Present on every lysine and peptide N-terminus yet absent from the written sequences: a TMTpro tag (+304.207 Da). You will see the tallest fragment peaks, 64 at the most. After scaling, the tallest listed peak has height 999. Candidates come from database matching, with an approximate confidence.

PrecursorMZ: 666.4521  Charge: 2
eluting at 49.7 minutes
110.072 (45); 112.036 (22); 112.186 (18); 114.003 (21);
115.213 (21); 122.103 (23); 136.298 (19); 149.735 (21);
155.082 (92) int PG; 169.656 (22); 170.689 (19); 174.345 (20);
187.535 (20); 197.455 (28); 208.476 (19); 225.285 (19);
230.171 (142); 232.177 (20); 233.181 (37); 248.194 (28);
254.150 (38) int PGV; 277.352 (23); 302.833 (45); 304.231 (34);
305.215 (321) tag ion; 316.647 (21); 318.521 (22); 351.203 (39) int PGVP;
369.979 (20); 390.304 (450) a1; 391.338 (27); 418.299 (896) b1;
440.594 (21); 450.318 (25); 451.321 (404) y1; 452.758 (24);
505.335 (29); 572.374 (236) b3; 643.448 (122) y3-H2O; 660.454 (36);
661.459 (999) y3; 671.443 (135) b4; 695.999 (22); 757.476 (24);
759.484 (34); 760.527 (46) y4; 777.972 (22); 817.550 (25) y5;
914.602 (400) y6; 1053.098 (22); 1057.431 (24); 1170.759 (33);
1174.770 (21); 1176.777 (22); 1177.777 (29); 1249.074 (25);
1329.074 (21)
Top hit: LPGVPIK
ID confidence: very likely, 90%
Formula: C51[13C]14H112N10[15N]4O14 | Calculated mass: 1330.8834 Da | Bond coverage: 5 of 6 | Protein match: Polyribonucleotide nucleotidyltransferase 1, mitochondrial (Pnpt1, Q8K1R3) | Organism: Mus musculus | Precursor neutral mass: 1330.890 Da

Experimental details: Sample source (organism): Mus musculus. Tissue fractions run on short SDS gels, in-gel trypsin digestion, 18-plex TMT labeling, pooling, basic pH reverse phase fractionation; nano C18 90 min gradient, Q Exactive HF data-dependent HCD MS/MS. The protease used was trypsin. Which instrument and fragmentation? Q Exactive HF and HCD.